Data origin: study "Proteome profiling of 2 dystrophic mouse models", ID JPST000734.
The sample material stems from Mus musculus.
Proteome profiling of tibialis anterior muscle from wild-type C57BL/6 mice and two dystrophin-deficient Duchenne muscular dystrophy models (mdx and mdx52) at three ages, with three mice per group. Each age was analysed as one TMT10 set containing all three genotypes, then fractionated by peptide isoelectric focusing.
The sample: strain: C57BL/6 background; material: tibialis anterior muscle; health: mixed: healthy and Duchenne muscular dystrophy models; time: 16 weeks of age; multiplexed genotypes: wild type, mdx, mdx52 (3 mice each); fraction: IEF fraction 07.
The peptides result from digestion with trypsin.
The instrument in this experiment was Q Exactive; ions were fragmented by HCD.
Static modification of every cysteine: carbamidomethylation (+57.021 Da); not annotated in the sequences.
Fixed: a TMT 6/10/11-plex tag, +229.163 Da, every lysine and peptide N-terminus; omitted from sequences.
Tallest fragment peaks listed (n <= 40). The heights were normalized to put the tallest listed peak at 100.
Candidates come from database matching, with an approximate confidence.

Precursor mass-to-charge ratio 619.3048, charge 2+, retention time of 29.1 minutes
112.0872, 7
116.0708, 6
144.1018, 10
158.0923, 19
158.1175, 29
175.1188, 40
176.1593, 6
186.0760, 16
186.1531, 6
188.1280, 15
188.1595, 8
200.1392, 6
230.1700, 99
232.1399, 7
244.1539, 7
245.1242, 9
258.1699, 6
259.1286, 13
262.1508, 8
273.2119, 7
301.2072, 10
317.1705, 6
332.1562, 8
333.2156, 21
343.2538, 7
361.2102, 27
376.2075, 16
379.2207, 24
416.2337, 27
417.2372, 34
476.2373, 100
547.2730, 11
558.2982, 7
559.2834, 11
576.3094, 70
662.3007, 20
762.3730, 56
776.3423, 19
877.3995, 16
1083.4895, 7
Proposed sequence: MN(+0.98)ADNLSSR, 0.99
Molecular formula: C46[13C]4H85N14[15N]O19S
Monoisotopic mass: 1236.5971 Da
Share of listed intensity explained: 67%
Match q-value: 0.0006
Precursor neutral mass: 1236.595 Da
Assigned peaks: 112.09 = imm. R-NH3 | 158.09 = y1-NH3 | 175.12 = y1 | 230.17 = cleaved tag | 245.12 = y2-NH3 | 262.15 = y2 | 332.16 = y3-NH3 | 333.22 = a1 | 361.21 = b1 | 476.24 = b2 | 547.27 = b3 | 558.30 = y5-H2O | 559.28 = y5-NH3 | 576.31 = y5 | 662.30 = b4 | 762.37 = y7 | 776.34 = b5 | 877.40 = y8